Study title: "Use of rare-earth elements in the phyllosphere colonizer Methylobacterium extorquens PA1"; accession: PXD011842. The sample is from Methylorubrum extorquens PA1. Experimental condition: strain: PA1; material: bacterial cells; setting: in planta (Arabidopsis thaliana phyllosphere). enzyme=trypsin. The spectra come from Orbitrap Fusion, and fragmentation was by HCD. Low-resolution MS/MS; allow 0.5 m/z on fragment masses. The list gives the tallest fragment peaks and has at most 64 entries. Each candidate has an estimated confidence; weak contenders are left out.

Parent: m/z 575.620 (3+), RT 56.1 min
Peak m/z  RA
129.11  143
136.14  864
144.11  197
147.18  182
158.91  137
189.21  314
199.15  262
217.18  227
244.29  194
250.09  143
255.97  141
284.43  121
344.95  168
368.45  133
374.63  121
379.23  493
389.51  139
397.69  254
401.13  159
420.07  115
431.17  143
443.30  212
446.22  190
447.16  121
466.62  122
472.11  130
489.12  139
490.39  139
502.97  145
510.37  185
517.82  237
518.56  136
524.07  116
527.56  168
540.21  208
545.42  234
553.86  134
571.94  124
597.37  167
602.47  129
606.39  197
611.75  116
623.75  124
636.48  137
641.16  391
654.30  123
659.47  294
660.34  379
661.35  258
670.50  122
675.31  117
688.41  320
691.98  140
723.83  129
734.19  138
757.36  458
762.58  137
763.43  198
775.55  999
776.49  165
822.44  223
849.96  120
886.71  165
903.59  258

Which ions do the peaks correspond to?
147.18,y1
431.17,y5
518.56,y6
688.41,y8
344.95,y8++
775.55,y9
903.59,y10
217.18,b2
545.42,b6
659.47,b7
822.44,b8
670.50,y8-H2O
199.15,b2-H2O
189.21,a2
136.14,imm. Y
776.49,y9 isotope

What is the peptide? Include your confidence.
DTGTGLNYQSIGSGGGIK, high, 99%

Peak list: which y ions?
y1, y5, y6, y8, y9 and y10.

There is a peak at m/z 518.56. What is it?
The peak at m/z 518.56 belongs to y6, i.e. the last 6 residues (SGGGIK), charge 1+.

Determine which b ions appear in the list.
b2, b6, b7 and b8.

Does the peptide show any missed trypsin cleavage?
No site was missed.